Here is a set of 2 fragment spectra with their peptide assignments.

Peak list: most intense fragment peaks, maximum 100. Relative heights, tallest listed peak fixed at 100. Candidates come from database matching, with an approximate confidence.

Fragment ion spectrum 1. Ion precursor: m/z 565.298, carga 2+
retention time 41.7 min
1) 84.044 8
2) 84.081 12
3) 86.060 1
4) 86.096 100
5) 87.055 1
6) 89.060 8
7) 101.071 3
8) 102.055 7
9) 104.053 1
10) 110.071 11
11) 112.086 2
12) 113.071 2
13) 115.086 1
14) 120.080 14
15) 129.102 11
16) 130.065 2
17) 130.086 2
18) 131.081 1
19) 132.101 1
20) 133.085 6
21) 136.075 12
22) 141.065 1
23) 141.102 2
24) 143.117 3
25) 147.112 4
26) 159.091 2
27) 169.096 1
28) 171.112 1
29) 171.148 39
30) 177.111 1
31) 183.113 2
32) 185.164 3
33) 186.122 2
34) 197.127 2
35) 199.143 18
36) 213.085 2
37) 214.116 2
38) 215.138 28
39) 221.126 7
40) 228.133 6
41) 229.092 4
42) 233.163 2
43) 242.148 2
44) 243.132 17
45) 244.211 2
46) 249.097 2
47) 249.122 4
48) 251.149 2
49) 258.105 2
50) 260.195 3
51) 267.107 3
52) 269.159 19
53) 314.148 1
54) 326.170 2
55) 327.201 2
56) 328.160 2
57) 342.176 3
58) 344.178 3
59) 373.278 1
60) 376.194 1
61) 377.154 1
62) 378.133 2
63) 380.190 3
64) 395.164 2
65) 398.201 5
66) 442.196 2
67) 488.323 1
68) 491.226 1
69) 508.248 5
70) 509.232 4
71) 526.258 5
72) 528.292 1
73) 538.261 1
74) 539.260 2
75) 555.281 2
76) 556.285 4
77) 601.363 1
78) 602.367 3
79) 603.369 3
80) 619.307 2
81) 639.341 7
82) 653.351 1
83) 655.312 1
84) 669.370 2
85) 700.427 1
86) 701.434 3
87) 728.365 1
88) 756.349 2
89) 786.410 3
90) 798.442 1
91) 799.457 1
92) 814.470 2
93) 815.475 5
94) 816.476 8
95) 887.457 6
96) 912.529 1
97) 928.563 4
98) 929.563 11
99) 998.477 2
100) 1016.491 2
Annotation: [(132.101, "y1+ +L"), (269.159, "y2+ +H"), (398.201, "y3+ +E"), (526.258, "y4+ +Q"), (639.341, "y5+ +I"), (786.410, "y6+ +F"), (887.457, "y7+ +T"), (1016.491, "y8+ +E"), (243.132, "b2+ +LE"), (344.178, "b3+ +T"), (251.149, "y2-H2O+"), (380.190, "y3-H2O+"), (508.248, "y4-H2O+"), (509.232, "y4-NH3+"), (326.170, "b3-H2O+"), (215.138, "a2+"), (556.285, "precursor-H2O++"), (221.126, "internal-TF-CO"), (242.148, "internal-IQ"), (249.097, "internal-EH-H2O"), (249.122, "internal-TF"), (258.105, "internal-QE"), (267.107, "internal-EH"), (377.154, "internal-QEH-H2O"), (395.164, "internal-QEH"), (84.044, "imm E-H2O"), (86.096, "imm L/I"), (101.071, "imm Q"), (102.055, "imm E"), (110.071, "imm H"), (120.080, "imm F")]
Top candidate: LETFIQEHL - firm
Calculated monoisotopic mass: 1128.5815 Da
Bonds covered: 8 of 8

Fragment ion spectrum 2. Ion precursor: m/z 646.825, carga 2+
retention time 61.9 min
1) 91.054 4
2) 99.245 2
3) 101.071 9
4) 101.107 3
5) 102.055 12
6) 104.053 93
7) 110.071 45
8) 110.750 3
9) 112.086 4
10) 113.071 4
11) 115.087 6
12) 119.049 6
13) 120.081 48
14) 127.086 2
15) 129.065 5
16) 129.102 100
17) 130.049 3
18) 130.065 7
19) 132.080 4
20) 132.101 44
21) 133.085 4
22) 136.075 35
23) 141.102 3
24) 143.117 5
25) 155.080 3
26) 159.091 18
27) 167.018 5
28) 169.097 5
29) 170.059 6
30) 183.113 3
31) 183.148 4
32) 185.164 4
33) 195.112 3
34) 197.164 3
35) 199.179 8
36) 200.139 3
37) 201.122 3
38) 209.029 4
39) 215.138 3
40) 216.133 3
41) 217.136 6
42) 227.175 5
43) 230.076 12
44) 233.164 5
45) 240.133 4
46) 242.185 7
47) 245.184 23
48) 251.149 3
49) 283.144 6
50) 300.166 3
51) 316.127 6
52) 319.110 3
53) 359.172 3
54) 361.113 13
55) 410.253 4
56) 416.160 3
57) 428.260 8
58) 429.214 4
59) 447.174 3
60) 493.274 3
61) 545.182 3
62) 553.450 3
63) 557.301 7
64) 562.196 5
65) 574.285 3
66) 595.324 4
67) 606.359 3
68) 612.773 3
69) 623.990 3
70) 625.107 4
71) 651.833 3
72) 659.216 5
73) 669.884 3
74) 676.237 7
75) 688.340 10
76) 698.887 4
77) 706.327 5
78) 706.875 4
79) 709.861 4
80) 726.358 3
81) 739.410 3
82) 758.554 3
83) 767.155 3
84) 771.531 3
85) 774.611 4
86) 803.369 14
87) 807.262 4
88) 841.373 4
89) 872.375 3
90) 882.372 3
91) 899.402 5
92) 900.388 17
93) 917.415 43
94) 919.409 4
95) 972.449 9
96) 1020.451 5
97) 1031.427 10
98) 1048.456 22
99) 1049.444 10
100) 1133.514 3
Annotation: [(132.101, "y1+ +I"), (245.184, "y2+ +L"), (242.185, "b2+ +KL"), (428.260, "b3+ +W"), (557.301, "b4+ +E"), (688.340, "b5+ +M"), (803.369, "b6+ +D"), (917.415, "b7+ +N"), (1048.456, "b8+ +M"), (227.175, "y2-H2O+"), (410.253, "b3-H2O+"), (899.402, "b7-H2O+"), (900.388, "b7-NH3+"), (1031.427, "b8-NH3+"), (101.107, "a1+"), (1020.451, "a8+"), (359.172, "internal-NML"), (361.113, "internal-MDN"), (562.196, "internal-WEMD"), (102.055, "imm E"), (104.053, "imm M"), (159.091, "imm W")]
Top candidate: KLWEMDNMLI - firm
Calculated monoisotopic mass: 1291.6305 Da
Bonds covered: 8 of 9

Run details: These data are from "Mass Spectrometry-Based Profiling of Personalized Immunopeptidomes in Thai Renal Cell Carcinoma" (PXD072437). The sample was sourced from Homo sapiens. Tissue pulverised and lysed; HLA class I complexes immunopurified with W6/32 antibody on Protein G; peptides eluted in 10% acetic acid; offline RP-HPLC into 11 pooled fractions; nano LC-MS/MS on Q Exactive, label-free. The peptides were not produced by a protease digestion step. What were the spectra measured on? Q Exactive HF.